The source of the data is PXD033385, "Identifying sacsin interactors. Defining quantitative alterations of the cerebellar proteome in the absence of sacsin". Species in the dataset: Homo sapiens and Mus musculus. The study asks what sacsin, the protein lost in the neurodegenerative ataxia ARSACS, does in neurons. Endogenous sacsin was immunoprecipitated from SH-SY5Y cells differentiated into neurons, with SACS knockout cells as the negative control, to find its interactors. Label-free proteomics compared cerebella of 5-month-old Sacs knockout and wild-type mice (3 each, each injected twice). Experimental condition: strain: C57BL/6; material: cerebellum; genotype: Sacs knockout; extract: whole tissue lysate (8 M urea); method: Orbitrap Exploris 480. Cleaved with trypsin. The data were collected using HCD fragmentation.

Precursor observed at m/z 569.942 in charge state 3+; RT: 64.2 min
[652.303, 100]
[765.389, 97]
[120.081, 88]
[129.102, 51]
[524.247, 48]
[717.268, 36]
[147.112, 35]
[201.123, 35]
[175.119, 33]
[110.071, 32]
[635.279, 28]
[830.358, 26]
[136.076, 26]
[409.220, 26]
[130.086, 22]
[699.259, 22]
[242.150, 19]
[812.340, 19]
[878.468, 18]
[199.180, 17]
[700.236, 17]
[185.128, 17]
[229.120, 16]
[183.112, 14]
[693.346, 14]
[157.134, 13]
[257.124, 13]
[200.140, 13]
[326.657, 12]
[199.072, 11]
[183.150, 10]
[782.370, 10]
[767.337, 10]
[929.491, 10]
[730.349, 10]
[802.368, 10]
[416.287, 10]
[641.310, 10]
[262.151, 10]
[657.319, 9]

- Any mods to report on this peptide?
  No modification to report.

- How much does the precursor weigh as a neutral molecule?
  In daltons, 1706.804, from (m/z − 1.00728) × 3.

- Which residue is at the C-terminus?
  R (arginine).

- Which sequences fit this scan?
  QQSEEDLLLQDFSR [0.99]

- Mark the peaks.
  y5 = 652.30, y6 = 765.39, F immonium = 120.08, y4 = 524.25, b6 = 717.27, DL-CO internal = 201.12, y1 = 175.12, y5-NH3 = 635.28, b7 = 830.36, y3 = 409.22, b6-H2O = 699.26, LQ internal = 242.15, b7-H2O = 812.34, y7 = 878.47, b6-NH3 = 700.24, DL internal = 229.12, b2 = 257.12, y5(2+) = 326.66, y2 = 262.15

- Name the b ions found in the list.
  b2, b6 and b7.

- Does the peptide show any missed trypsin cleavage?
  No missed cleavages.

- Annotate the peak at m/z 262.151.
  Ion: y2. m/z: 262.151. Corresponds to the last 2 residues (SR), charge 1+.